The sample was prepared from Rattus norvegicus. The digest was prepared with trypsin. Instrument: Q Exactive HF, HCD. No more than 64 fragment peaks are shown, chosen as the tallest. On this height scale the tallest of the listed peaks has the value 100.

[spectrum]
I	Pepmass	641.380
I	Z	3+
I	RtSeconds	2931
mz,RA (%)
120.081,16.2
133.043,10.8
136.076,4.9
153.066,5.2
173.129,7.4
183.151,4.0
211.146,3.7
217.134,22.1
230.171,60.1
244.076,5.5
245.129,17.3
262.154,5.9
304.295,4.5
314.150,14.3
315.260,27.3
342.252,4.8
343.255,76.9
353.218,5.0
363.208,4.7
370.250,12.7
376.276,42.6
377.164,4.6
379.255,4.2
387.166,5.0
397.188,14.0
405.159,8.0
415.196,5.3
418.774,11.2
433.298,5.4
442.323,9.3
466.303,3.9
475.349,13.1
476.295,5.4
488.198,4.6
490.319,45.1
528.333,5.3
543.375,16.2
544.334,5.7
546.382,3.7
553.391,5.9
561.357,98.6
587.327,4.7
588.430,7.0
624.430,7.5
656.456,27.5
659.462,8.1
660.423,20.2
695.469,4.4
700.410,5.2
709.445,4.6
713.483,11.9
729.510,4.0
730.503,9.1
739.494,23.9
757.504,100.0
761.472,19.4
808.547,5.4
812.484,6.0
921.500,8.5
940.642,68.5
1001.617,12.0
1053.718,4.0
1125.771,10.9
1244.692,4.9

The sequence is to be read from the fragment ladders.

A precursor at m/z 641.380 with charge 3+ means a neutral mass of 1921.118 Da.

y series, reading in from the C-terminus, initial value water plus a proton (19.018):
y1 376.276: +357.258 = K(+229.16)
y2 490.319: +114.043 = N
y3 561.357: +71.038 = A
y4 660.423: +99.066 = V
y5 761.472: +101.049 = T
y6 921.500: +160.028 = C(+57.02)
Spacing between the final y ion and MH+: 1000.63 = an open gap

Starting from a proton (1.007), the b series reads from the N-terminus:
b1 343.255: +342.248 = L/I with the terminal +229.16
b2 442.323: +99.068 = V
b3 543.375: +101.052 = T
b4 656.456: +113.081 = L/I
b5 757.504: +101.048 = T
b7 1001.617: +244.113 = a gap that could be F + P, or L/I + M

From these steps alone: (+229.16)-LVTLT<gap 244.113>C(+57.02)TVANK(+229.16). L stands for leucine or isoleucine, which have the same mass.

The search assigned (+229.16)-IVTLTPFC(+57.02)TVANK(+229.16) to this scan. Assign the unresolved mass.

- PF: calculated 244.121, observed 244.113
Its calculated mass is 1921.111 Da, and the precursor gives 1921.118.

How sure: confident, 99%
Fragment matches:
757.504 → b5
561.357 → y3
343.255 → b1
230.171 → intact tag
490.319 → y2
376.276 → y1
656.456 → b4
315.260 → a1
739.494 → b5-H2O
217.134 → internal PF-CO
660.423 → y4
761.472 → y5
245.129 → internal PF
120.081 → imm F
543.375 → b3
1001.617 → b7
133.043 → imm C(cam)
442.323 → b2
921.500 → y6
405.159 → internal PFC(+57.02)
544.334 → y3-NH3
1244.692 → b9-H2O
729.510 → a5
Another precursor seems to contribute: (+229.16)-LPLAAIVK(+229.16) [z=2] - y2 475.349, b3 553.391, y3 588.430, b4 624.430, y4 659.462, b5 695.469, y5 730.503, b6 808.547, y7 940.642